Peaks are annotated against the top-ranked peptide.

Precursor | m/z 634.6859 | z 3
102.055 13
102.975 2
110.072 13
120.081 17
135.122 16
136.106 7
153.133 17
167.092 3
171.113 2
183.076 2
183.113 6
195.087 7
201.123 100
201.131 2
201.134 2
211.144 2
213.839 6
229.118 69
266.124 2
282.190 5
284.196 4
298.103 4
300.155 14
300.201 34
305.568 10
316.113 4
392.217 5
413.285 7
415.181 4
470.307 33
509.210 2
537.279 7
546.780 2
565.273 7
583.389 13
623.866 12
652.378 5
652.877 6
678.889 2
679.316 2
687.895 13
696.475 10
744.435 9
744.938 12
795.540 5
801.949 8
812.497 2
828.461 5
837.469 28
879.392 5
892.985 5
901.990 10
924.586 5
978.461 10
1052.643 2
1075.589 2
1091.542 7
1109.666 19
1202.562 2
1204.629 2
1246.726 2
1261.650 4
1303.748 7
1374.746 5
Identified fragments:
153.133 → y1 +K[+6.0201]
300.201 → y2 +F
413.285 → y3 +L
470.307 → y4 +G
583.389 → y5 +I
696.475 → y6 +L
795.540 → y7 +V
924.586 → y8 +E
1052.643 → y9 +Q
1109.666 → y10 +G
1246.726 → y11 +H
623.866 → y11++
1303.748 → y12 +G
652.378 → y12++
687.895 → y13++ +A
744.435 → y14++ +L
801.949 → y15++ +D
837.469 → y16++ +A
901.990 → y17++ +E
229.118 → b2 +VE
300.155 → b3 +A
415.181 → b4 +D
978.461 → b10
135.122 → y1-H2O
136.106 → y1-NH3
282.190 → y2-H2O
678.889 → y13-H2O++
828.461 → y16-H2O++
892.985 → y17-H2O++
201.123 → a2
167.092 → int(GH-CO)
171.113 → int(IG)
195.087 → int(GH)
266.124 → int(AGH)
284.196 → int(LIG)
298.103 → int(EAD-H2O)
316.113 → int(EAD)
102.055 → imm E
110.072 → imm H
120.081 → imm F
652.877 → y12++ isotope
744.938 → y14++ isotope
Call: VEADLAGHGQEVLIGLFK[+6.0201] - 0.99
Modifications: a heavy SILAC label on K18; Theoretical neutral mass: 1901.0354 Da; Precursor mass error: +0.3 ppm; Explained intensity: 87%; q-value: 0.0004; From protein: Myoglobin (Mb, P04247); Location: 18-35; Protein's organism: Mus musculus; Neutral mass: 1901.036 Da; Residues the ladder does not order: none

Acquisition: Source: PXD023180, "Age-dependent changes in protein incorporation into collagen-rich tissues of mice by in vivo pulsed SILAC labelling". Origin (species): Mus musculus. Conditions of this sample: treatment: pulsed SILAC heavy lysine diet. The digest was prepared with trypsin. Note that fragmentation was by HCD.